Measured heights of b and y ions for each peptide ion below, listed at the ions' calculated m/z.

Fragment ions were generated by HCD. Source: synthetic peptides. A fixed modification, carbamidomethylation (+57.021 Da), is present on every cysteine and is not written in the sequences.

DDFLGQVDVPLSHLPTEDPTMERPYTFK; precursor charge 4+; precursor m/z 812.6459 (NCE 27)
peak 147.113 4 y1; peak 231.061 19 b2; peak 294.181 2 y2; peak 378.130 100 b3; peak 406.227 2 y6^2; peak 491.214 19 b4; peak 548.235 9 b5; peak 635.318 63 y10^2; peak 655.345 4 y5; peak 676.294 7 b6
peak 692.832 5 y11^2; peak 753.709 46 y19^3; peak 757.353 4 y12^2; peak 775.362 9 b7; peak 786.731 26 y20^3; peak 811.446 2 y6; peak 825.074 37 y21^3; peak 856.403 40 y14^2; peak 858.097 46 y22^3; peak 900.783 14 y23^3
peak 912.945 9 y15^2; peak 919.790 95 y24^3; peak 957.485 19 y25^3; peak 981.475 7 y16^2; peak 989.457 4 b9; peak 1024.991 5 y17^2; peak 1071.529 2 y8; peak 1081.533 2 y18^2; peak 1130.059 58 y19^2; peak 1179.594 9 y20^2
peak 1237.107 16 y21^2; peak 1269.630 9 y10; peak 1286.641 7 y22^2; peak 1711.800 5 y14

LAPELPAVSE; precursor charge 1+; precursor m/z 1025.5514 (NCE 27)
peak 235.092 2 y2; peak 282.181 3 b3; peak 334.161 4 y3; peak 411.224 17 b4; peak 502.251 100 y5; peak 524.308 25 b5; peak 615.335 13 y6; peak 621.361 4 b6; peak 692.398 8 b7; peak 791.466 27 b8
peak 841.430 42 y8; peak 878.498 4 b9; peak 912.467 1 y9

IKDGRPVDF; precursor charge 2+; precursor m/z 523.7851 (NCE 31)
peak 166.086 4 y1; peak 242.186 8 b2; peak 281.113 4 y2; peak 357.213 3 b3; peak 383.732 2 b7^2; peak 441.246 9 b8^2; peak 467.243 60 y8^2; peak 477.234 3 y4; peak 570.336 2 b5; peak 690.357 20 y6
peak 766.457 2 b7; peak 805.384 100 y7; peak 881.484 3 b8; peak 933.479 13 y8

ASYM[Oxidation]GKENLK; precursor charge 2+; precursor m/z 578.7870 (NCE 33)
peak 147.113 80 y1; peak 159.076 23 b2; peak 260.197 20 y2; peak 322.140 19 b3; peak 374.240 14 y3; peak 418.221 27 y7^2; peak 469.175 12 b4; peak 499.752 57 y8^2; peak 503.282 20 y4; peak 543.268 34 y9^2
peak 688.399 100 y6; peak 835.434 48 y7; peak 897.377 12 b8; peak 998.498 16 y8; peak 1010.461 15 b9

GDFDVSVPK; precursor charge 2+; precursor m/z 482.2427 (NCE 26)
peak 147.113 7 y1; peak 173.056 19 b2; peak 244.166 100 y2; peak 320.124 5 b3; peak 343.234 9 y3; peak 396.219 29 y7^2; peak 430.266 32 y4; peak 435.151 10 b4; peak 529.334 46 y5; peak 534.219 5 b5
peak 621.251 3 b6; peak 644.361 66 y6; peak 720.320 1 b7; peak 791.430 37 y7

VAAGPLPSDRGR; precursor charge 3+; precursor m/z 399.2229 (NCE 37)
peak 171.113 68 b2; peak 175.119 18 y1; peak 194.624 20 y3^2; peak 232.140 26 y2; peak 242.150 3 b3; peak 344.180 100 y6^2; peak 388.242 41 y3; peak 400.722 18 y7^2; peak 449.249 34 y8^2; peak 477.759 68 y9^2
peak 513.278 61 y10^2; peak 548.797 43 y11^2; peak 590.300 3 y5; peak 687.353 53 y6; peak 800.437 4 y7

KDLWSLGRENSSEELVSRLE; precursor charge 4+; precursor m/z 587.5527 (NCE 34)
peak 148.060 89 y1; peak 244.129 9 b2; peak 261.145 16 y2; peak 302.177 12 y5^2; peak 358.719 3 y6^2; peak 417.246 8 y3; peak 478.769 2 b8^2; peak 504.278 100 y4; peak 543.293 6 b4; peak 600.312 9 b10^2
peak 603.346 95 y5; peak 630.325 8 b5; peak 643.828 11 b11^2; peak 644.322 9 b17^3; peak 664.332 3 y17^3; peak 687.344 12 b12^2; peak 696.355 6 b18^3; peak 716.430 25 y6; peak 751.865 36 b13^2; peak 774.387 6 y13^2
peak 802.897 8 y14^2; peak 816.387 45 b14^2; peak 845.473 11 y7; peak 859.439 5 y15^2; peak 872.929 11 b15^2

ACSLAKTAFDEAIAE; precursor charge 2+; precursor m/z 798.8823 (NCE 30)
peak 148.060 57 y1; peak 219.098 100 y2; peak 232.075 61 b2; peak 319.107 22 b3; peak 332.182 12 y3; peak 432.191 11 b4; peak 503.228 21 b5; peak 533.255 27 b10^2; peak 597.777 70 b11^2; peak 631.323 7 b6
peak 633.295 38 b12^2; peak 732.371 15 b7; peak 763.364 40 y14^2; peak 803.408 20 b8; peak 950.476 20 b9; peak 1065.503 18 b10; peak 1194.546 18 b11; peak 1265.583 80 b12; peak 1378.667 7 b13

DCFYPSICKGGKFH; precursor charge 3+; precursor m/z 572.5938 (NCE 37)
peak 156.077 100 y1; peak 276.065 47 b2; peak 303.145 15 y2; peak 417.208 9 y7^2; peak 423.133 7 b3; peak 431.240 1 y3; peak 473.750 5 y8^2; peak 488.262 4 y4; peak 517.266 12 y9^2; peak 545.283 21 y5
peak 565.792 63 y10^2; peak 647.324 11 y11^2; peak 673.378 10 y6; peak 833.409 18 y7; peak 946.493 6 y8; peak 1033.525 10 y9; peak 1130.578 11 y10